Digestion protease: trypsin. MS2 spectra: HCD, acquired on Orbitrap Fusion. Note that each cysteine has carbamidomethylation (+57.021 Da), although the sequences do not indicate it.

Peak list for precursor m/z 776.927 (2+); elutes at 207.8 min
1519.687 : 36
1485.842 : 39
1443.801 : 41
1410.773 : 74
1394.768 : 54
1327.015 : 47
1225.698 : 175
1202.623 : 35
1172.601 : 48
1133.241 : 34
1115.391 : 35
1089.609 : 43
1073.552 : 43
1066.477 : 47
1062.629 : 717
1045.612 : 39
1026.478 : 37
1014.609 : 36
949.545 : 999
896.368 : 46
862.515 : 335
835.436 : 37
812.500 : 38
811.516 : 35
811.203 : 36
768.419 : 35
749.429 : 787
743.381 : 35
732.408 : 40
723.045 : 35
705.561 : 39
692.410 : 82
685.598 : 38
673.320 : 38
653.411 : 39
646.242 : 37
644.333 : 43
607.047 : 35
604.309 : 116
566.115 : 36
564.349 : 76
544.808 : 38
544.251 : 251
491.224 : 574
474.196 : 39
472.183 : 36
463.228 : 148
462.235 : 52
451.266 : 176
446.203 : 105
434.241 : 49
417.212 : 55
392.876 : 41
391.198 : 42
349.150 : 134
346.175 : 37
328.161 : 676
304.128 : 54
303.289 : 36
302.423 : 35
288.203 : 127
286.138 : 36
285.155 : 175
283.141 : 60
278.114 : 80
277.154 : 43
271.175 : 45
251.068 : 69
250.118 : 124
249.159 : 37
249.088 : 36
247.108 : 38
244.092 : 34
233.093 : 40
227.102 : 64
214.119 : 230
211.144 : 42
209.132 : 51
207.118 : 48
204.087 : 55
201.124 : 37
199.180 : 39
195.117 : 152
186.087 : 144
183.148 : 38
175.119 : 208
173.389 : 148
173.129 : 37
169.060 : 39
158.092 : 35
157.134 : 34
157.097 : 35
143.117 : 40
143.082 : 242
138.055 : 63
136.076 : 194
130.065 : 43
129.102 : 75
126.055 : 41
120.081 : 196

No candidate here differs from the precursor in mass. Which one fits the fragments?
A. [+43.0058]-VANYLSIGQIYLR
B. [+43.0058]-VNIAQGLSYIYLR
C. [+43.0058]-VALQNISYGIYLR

Best fit: A
Counting the matched b and y ions gives 16 for A, 6 for B and 7 for C.

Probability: 0.90
Fragment assignments: Y immonium = 136.08 | b1 = 143.08 | y1-NH3 = 158.09 | int. LS-CO = 173.13 | y1 = 175.12 | int. AN = 186.09 | int. LS = 201.12 | b2 = 214.12 | int. YL-CO = 249.16 | int. NY-CO = 250.12 | y2-NH3 = 271.18 | int. YL = 277.15 | int. NY = 278.11 | y2 = 288.20 | b3 = 328.16 | int. ANY = 349.15 | int. NYL = 391.20 | y3-NH3 = 434.24 | y3 = 451.27 | int. ANYL = 462.24 | a4 = 463.23 | b4-NH3 = 474.20 | b4 = 491.22 | y4 = 564.35 | b5 = 604.31 | y5 = 692.41 | y6-NH3 = 732.41 | y6 = 749.43 | parent-NH3++ = 768.42 | y7 = 862.52 | y8 = 949.55 | y9-NH3 = 1045.61 | y9 = 1062.63 | y10 = 1225.70 | y12 = 1410.77